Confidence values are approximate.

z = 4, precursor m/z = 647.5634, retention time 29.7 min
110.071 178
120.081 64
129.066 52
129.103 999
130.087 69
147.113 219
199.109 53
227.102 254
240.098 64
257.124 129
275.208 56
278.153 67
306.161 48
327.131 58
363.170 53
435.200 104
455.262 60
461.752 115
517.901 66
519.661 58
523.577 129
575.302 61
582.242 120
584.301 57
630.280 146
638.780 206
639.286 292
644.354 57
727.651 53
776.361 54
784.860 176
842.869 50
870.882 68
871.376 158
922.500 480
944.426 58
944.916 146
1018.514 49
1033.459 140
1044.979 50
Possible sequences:
#1 LKEQSIFGDHRDEEEETHMKK selected as M+1, highly likely
Mods: none
Elemental formula: C109H172N32O39S
Measured neutral mass: 2586.224 Da (M+1 peak)
What each peak is: {"147.113": "y1 +K", "275.208": "y2 +K", "644.354": "y5 +THM", "784.860": "y12^2", "523.577": "y12^3", "870.882": "y14^2 +GD", "944.426": "y15^2 +F", "1018.514": "b9", "129.103": "y1-18", "130.087": "y1-17", "110.071": "Imm-H", "120.081": "Imm-F", "871.376": "y14^2 isotope"}

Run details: In terms of species, the sample is from Homo sapiens. Protease used: trypsin. MS2 fragmentation method: HCD.